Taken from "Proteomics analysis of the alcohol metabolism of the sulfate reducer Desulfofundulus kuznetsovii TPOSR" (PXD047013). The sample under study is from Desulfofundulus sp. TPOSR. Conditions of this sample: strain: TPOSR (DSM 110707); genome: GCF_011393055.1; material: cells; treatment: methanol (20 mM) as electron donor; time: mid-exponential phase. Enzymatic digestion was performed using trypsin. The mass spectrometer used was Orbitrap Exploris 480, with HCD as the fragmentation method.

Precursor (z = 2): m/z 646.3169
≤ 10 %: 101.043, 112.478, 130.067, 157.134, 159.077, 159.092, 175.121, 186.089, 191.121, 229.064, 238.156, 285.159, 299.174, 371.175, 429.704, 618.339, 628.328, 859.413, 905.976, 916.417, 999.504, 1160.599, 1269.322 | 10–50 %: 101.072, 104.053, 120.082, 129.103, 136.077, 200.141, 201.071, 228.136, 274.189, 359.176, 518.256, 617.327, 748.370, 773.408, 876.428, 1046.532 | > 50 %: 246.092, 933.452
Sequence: MNLGQMVEDVR (prob. 99%)
PTMs: none; Backbone bonds with an ion: 8 of 10; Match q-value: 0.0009; Protein: 2-oxoglutarate ferredoxin oxidoreductase subunit alpha (SAMN02745219_02230, A0A1M6I7F4); Measured neutral mass: 1290.619 Da; Peptide ends: one end was not made by the enzyme
Matched peaks: y1 175.121, y2 274.189, y4 518.256, y5 617.327, y6 748.370, y7 876.428, y8 933.452, y9 1046.532, b2 246.092, b3 359.176, y8-NH3 916.417, b2-NH3 229.064, int. GQ 186.089, int. NL-CO 200.141, int. NL 228.136, int. NLG 285.159, int. LGQ 299.174, Q immonium 101.072, M immonium 104.053